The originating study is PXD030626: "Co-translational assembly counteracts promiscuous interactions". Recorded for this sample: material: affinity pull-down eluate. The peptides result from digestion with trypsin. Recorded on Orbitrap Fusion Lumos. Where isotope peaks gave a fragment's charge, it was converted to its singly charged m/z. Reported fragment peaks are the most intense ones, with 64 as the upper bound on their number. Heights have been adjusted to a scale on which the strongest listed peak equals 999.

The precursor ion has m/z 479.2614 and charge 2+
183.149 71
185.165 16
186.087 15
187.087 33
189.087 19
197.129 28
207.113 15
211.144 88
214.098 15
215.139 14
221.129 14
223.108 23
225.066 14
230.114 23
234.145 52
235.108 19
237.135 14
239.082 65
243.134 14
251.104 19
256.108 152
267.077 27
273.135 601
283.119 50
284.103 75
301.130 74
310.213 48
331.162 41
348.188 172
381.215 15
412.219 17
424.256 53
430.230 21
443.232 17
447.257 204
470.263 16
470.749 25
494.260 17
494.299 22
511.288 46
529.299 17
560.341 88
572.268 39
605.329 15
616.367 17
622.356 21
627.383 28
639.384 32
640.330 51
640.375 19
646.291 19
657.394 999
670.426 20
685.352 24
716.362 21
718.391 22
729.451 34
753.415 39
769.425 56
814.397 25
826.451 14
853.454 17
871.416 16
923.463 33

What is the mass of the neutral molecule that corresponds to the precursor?
956.508 Da = 2 × (m/z − 1.00728).

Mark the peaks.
[(234.15, "y2"), (348.19, "y3"), (447.26, "y4"), (560.34, "y5"), (657.39, "y6"), (301.13, "b2"), (331.16, "y3-NH3"), (430.23, "y4-NH3"), (639.38, "y6-H2O"), (826.45, "y7-NH3"), (283.12, "b2-H2O"), (284.10, "b2-NH3"), (273.14, "a2"), (470.75, "parent-NH3++"), (183.15, "int. PI-CO"), (211.14, "int. PI"), (310.21, "int. PIV"), (424.26, "int. PIVN"), (511.29, "int. PIVNS")]

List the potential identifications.
NWPIVNSK (0.99)

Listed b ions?
b2.